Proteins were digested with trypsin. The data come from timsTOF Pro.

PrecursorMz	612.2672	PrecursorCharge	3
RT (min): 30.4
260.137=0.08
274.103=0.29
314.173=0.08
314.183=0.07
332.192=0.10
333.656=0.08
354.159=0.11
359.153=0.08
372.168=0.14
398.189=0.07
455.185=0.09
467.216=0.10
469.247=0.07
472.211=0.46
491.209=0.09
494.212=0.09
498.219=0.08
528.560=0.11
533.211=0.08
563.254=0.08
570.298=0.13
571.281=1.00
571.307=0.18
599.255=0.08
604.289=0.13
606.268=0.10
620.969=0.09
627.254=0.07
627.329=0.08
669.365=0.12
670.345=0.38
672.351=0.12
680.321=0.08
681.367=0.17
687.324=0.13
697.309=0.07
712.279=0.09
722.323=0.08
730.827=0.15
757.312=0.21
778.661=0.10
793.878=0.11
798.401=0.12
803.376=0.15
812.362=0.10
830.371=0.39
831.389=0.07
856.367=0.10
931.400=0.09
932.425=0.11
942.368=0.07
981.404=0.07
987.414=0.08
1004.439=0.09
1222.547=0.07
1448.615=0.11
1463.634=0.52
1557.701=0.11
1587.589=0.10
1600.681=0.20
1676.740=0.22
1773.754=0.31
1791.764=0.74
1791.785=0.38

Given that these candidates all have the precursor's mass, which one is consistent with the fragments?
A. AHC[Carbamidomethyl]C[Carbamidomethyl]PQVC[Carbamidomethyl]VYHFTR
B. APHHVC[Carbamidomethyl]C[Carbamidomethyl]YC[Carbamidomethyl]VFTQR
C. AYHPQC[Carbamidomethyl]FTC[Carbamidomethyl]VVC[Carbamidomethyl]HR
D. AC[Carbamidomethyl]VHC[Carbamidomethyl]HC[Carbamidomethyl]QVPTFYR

The answer is C.

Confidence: very strong, 99%
Identified fragments:
472.211,y3+
571.281,y4+
670.345,y5+
830.371,y6+
1463.634,y11+
1600.681,y12+
372.168,b3+
757.312,b6+
455.185,y3-NH3+
354.159,b3-H2O+
987.414,b8-H2O+
494.212,b8-H2O++
606.268,prec-H2O+++